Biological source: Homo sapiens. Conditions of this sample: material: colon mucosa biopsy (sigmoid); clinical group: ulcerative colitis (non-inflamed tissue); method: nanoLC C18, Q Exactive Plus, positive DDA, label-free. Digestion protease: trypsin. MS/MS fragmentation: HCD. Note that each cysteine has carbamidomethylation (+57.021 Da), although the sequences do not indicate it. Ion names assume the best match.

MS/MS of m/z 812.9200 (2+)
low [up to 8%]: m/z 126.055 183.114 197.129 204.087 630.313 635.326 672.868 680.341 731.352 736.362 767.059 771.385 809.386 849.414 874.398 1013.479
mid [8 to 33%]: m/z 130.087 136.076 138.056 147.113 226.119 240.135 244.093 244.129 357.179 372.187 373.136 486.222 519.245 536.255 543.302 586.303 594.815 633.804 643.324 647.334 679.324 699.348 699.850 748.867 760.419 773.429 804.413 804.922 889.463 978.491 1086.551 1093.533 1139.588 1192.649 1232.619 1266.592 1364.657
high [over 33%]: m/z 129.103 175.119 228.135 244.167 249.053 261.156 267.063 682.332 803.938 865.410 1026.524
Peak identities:
147.11: y1 +K
261.16: y2 +N
519.25: y4 +EE
647.33: y5 +K
760.42: y6 +L
889.46: y7 +E
1026.52: y8 +H
1139.59: y9 +L
699.35: y11 2+ +EE
228.14: b2 +LN
357.18: b3 +E
486.22: b4 +E
736.36: b6 +LH
865.41: b7 +E
978.49: b8 +L
1364.66: b11 +KEE
129.10: y1-H2O
130.09: y1-NH3
244.13: y2-NH3
372.19: y3-H2O
630.31: y5-NH3
731.35: b12-NH3 2+
804.41: precursor-NH3 2+
373.14: int. NEE
699.85: y11 2+ M+1
804.92: precursor-NH3 2+ M+1
ID: LNEELHELKEENK, high, 90%
Molecular formula: C69H113N19O26
Calculated mass: 1623.8104 Da
Precursor error: +9.2 ppm
Share of listed intensity explained: 44%
Cleavages seen: 10 of 12
Protein match: TNFAIP3-interacting protein 3 (TNIP3, Q96KP6)
Precursor neutral mass: 1623.825 Da
Residues the ladder does not order: L1-N2